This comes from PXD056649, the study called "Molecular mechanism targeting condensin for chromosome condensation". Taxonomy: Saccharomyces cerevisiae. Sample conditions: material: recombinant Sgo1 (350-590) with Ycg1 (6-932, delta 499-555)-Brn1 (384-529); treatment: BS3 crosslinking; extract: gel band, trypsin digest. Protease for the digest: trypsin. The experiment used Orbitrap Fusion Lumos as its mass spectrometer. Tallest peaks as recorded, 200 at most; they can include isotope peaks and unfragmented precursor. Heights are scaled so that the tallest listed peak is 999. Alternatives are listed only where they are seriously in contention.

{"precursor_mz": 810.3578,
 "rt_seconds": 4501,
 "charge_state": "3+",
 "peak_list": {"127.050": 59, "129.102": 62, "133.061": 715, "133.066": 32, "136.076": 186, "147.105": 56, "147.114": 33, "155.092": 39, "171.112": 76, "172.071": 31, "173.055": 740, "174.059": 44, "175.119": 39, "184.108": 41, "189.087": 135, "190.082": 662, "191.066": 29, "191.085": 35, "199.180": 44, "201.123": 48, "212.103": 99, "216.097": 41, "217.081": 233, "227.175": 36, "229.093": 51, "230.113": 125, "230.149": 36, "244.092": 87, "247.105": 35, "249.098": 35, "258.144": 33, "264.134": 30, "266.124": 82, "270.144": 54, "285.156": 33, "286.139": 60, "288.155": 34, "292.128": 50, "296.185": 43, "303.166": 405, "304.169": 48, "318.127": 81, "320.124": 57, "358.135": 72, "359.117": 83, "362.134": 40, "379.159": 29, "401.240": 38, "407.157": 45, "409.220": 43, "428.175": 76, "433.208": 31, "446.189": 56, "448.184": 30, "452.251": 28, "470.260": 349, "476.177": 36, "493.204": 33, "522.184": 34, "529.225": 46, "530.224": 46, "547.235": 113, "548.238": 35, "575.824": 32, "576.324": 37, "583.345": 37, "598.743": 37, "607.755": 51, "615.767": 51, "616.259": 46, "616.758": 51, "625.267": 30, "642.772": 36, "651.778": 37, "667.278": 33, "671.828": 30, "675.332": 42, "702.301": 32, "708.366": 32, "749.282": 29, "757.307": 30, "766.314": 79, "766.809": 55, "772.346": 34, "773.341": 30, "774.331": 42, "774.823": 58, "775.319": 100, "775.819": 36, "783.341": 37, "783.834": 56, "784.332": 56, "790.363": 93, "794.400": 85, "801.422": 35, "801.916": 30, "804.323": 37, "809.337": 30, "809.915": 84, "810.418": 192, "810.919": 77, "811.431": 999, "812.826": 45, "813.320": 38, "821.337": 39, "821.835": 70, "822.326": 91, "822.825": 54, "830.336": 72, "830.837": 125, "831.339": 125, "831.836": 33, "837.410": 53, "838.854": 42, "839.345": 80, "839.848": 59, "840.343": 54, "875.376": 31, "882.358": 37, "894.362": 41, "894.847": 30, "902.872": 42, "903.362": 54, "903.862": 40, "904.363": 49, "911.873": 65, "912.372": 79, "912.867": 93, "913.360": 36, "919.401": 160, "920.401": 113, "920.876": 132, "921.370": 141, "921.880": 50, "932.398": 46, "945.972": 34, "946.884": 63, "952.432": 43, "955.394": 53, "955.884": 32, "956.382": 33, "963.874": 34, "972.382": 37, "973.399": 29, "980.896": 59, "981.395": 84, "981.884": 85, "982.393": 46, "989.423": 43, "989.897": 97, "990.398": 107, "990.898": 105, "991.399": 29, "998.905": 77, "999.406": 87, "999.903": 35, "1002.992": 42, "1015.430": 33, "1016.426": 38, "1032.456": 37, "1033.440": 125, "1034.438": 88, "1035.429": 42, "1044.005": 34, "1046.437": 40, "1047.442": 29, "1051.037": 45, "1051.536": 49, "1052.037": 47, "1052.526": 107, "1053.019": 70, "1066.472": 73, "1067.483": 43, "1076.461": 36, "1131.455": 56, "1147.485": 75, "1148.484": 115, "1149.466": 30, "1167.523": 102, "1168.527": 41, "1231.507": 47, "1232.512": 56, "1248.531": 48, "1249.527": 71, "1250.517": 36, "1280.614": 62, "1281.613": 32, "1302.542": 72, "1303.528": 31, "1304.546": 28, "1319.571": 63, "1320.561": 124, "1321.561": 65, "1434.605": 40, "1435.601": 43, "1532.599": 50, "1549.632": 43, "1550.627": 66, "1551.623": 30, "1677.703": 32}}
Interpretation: SETQTKDENNTANDQYSSILGN, probability 99%
Modifications: none
Theoretical neutral mass: 2428.0626 Da
Precursor error: -4.5 ppm
Protein match: Condensin complex subunit 3 (YCG1, Q06680)
Position in protein: 911-932
Protein's organism: Saccharomyces cerevisiae
Residues the ladder does not order: S1-E2, N13-D14, Y16-I19
Assigned peaks: 133.06 y1, 190.08 y2, 303.17 y3, 217.08 b2, 318.13 b3, 446.19 b4, 547.24 b5, 675.33 b6, 790.36 b7, 919.40 b8, 1033.44 b9, 1147.49 b10, 1248.53 b11, 1319.57 b12, 774.82 b14++, 838.85 b15++, 172.07 y2-H2O, 173.06 y2-NH3, 285.16 y3-H2O, 286.14 y3-NH3, 428.18 b4-H2O, 529.23 b5-H2O, 772.35 b7-H2O, 1015.43 b9-H2O, 1231.51 b11-NH3, 615.77 b11-H2O++, 616.26 b11-NH3++, 1302.54 b12-NH3, 651.78 b12-NH3++, 766.31 b14-NH3++, 830.34 b15-NH3++, 911.87 b16-NH3++, 955.39 b17-NH3++, 998.91 b18-NH3++, 189.09 a2, 171.11 int. LG, 199.18 int. IL-CO, 201.12 int. SI, 212.10 int. TQ-H2O, 216.10 int. NT, 227.18 int. IL, 229.09 int. NN, 230.11 int. TQ, 230.15 int. TK, 244.09 int. EN, 264.13 int. QY-CO, 270.14 int. SSI-H2O, 288.16 int. SSI, 292.13 int. QY, 358.14 int. ENN, 359.12 int. DEN, 379.16 int. QYS, 401.24 int. SSIL, 407.16 int. DQY, 136.08 Imm-Y, 174.06 y2-NH3 13C, 191.09 y2 13C, 304.17 y3 13C, 548.24 b5 13C, 616.76 b11-NH3++ 13C, 766.81 b14-NH3++ 13C, 775.32 b14++ 13C, 775.82 b14++ 13C2, 830.84 b15-NH3++ 13C, 831.34 b15-NH3++ 13C2, 831.84 b15-NH3++ 13C3, 912.37 b16-NH3++ 13C, 912.87 b16-NH3++ 13C2, 920.40 b8 13C, 999.41 b18-NH3++ 13C, 999.90 b18-NH3++ 13C2, 1016.43 b9-H2O 13C, 1034.44 b9 13C, 1232.51 b11-NH3 13C, 1249.53 b11 13C